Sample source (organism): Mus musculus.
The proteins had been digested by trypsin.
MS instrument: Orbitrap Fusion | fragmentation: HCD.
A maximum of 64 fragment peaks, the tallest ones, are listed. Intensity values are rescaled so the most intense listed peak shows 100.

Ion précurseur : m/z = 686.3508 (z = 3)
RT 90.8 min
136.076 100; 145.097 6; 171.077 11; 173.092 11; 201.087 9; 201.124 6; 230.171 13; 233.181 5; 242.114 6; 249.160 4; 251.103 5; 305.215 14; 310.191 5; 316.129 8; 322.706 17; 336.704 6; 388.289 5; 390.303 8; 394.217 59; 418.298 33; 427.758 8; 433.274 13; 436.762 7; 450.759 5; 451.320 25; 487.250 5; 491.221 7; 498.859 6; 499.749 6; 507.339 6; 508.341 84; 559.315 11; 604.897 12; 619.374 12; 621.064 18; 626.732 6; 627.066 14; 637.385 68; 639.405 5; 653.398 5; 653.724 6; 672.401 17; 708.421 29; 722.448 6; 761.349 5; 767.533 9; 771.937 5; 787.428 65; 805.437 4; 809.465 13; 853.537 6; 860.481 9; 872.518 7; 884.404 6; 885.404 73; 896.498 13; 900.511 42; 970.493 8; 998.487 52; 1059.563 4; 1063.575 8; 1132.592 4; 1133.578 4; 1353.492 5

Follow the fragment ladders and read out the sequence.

Charge 3+ and m/z 686.3508 put the neutral mass of the precursor at 2056.031 Da.

For the y series, read from the C-terminus and start from water plus a proton (19.018):
y1 451.320: +432.302 = K(+304.21)
y2 508.341: +57.021 = G
y3 637.385: +129.044 = E
y4 708.421: +71.036 = A
y5 809.465: +101.044 = T
y6 896.498: +87.033 = S
y7 1059.563: +163.065 = Y
Between the last y ion and the whole peptide (MH+): 997.47 = residues not identified by this step

b series read N-terminus first; origin at a proton (1.007):
b1 433.274: +432.267 = Q with the terminal +304.21
b 885.404: +452.130 = residues not identified by this step
b 998.487: +113.083 = L/I

Putting the steps together: [+304.2071]-Q[452.130 Da]LYSTAEGK[+304.2071]. This is not a full sequence. L stands for leucine or isoleucine, which have the same mass.

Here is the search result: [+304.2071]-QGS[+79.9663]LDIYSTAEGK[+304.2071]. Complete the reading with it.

452.130 = GS[+79.9663]LD (calculated 452.131)
Peptide mass: 2056.037 Da (calculated).

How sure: very strong, 99%
Peak annotations: {"136.076": "Imm-Y", "145.097": "int TA-28", "173.092": "int TA", "201.087": "int AE", "251.103": "int YS", "305.215": "whole tag", "310.191": "y3-18(2+)", "433.274": "b1", "451.320": "y1", "508.341": "y2", "559.315": "b3-98", "619.374": "y3-18", "637.385": "y3", "672.401": "b4-98", "708.421": "y4", "787.428": "b5-98", "809.465": "y5", "885.404": "b5", "896.498": "y6", "900.511": "b6-98", "970.493": "a6", "998.487": "b6", "1059.563": "y7", "1063.575": "b7-98"}